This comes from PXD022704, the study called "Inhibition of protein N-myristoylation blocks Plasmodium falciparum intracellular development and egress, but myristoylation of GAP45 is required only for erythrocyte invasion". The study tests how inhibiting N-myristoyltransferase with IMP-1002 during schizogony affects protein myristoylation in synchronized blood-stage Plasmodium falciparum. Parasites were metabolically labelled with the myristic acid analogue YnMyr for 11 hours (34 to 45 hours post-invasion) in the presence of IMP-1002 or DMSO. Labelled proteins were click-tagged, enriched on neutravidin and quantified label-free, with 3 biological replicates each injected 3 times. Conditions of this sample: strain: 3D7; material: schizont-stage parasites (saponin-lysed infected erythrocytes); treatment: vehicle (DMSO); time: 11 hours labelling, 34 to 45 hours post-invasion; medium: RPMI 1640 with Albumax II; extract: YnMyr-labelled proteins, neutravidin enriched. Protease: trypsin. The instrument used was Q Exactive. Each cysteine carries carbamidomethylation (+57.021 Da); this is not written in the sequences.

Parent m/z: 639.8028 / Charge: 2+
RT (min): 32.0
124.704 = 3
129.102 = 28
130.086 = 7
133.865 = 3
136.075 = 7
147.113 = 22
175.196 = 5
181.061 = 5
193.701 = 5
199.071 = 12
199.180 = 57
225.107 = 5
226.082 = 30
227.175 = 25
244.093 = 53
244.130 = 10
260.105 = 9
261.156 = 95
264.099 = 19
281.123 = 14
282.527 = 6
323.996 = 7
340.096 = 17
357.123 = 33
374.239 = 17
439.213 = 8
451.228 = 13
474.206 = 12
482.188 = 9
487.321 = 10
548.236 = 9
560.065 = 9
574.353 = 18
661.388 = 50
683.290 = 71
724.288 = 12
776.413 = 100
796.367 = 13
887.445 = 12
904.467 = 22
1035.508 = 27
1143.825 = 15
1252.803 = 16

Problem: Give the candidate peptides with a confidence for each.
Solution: ENMQDSSLINK
Match confidence: very strong, 99%

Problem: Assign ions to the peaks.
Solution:
129.102 y1-H2O
130.086 y1-NH3
147.113 y1
199.180 internal LI-CO
226.082 b2-H2O
227.175 internal LI
244.093 b2
244.130 y2-NH3
260.105 internal MQ
261.156 y2
357.123 b3-H2O
374.239 y3
487.321 y4
574.353 y5
661.388 y6
776.413 y7
887.445 y8-NH3
904.467 y8
1035.508 y9

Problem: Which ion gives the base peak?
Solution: The peak at m/z 776.413 is the ion y7, which here means the last 7 residues (DSSLINK), charge 1+.

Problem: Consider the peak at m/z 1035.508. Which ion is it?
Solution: Identity of m/z 1035.508: y9 - the last 9 residues (MQDSSLINK), charge 1+.

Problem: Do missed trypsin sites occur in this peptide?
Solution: Zero.